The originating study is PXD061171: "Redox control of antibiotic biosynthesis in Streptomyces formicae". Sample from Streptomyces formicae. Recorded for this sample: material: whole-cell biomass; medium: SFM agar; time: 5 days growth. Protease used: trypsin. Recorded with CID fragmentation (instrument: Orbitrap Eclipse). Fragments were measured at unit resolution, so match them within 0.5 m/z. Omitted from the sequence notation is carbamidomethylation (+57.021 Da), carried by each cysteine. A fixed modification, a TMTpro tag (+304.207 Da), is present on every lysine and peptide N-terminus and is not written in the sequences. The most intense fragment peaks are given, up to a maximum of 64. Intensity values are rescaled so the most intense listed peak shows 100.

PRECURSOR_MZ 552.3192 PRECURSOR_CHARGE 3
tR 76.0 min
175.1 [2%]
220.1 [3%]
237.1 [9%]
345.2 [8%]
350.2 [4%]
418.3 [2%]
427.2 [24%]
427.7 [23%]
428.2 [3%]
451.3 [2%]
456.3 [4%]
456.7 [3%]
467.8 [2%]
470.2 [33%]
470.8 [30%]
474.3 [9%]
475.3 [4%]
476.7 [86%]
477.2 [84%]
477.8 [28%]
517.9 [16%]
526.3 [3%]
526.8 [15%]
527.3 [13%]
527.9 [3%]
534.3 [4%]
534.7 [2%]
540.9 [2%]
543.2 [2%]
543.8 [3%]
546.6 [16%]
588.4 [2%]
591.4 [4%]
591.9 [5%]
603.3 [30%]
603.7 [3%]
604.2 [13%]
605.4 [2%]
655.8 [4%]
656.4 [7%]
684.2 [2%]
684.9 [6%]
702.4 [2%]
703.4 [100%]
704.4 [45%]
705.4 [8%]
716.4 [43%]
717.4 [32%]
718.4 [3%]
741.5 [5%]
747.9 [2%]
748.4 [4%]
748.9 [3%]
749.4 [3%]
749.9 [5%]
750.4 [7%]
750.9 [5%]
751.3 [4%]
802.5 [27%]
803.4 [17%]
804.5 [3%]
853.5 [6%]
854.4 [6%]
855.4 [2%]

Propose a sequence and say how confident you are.
LGLDVHLEEGLR (very strong)

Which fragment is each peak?
175.1 -> y1, 345.2 -> y3, 474.3 -> y4, 603.3 -> y5, 716.4 -> y6, 853.5 -> y7, 427.2 -> y7^2+, 476.7 -> y8^2+, 534.3 -> y9^2+, 418.3 -> b1, 588.4 -> b3, 703.4 -> b4, 802.5 -> b5, 470.2 -> b6^2+, 526.8 -> b7^2+, 456.3 -> y4-H2O, 517.9 -> b7-H2O^2+, 546.6 -> parent-H2O^3+, 704.4 -> b4 iso1, 803.4 -> b5 iso1

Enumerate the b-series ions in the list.
b1, b3, b4, b5, b6 and b7.